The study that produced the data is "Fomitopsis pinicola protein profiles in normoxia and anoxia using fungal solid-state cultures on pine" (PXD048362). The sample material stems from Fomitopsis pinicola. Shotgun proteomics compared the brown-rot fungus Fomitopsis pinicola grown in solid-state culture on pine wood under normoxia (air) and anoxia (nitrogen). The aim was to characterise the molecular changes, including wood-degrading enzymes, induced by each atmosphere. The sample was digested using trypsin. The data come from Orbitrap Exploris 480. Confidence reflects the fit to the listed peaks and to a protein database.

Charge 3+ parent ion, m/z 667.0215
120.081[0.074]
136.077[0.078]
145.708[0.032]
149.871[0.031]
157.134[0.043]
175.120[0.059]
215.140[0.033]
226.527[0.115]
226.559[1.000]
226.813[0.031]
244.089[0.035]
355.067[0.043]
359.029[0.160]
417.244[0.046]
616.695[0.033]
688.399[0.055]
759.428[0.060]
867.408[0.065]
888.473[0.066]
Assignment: GHFDEVLSLLEAALSLER (90%)
Mods: none | Molecular formula: C89H143N23O29 | Calculated mass: 1998.0422 Da | Precursor mass error: +0.2 ppm | Backbone bonds with an ion: 5 of 17 | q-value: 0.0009 | Neutral mass: 1998.043 Da | Order taken from the database: G1-L10, A13-S15, L16-E17
Annotation: 120.08: imm. F; 175.12: y1; 417.24: y3; 688.40: y6; 759.43: y7; 867.41: b8-H2O; 888.47: y8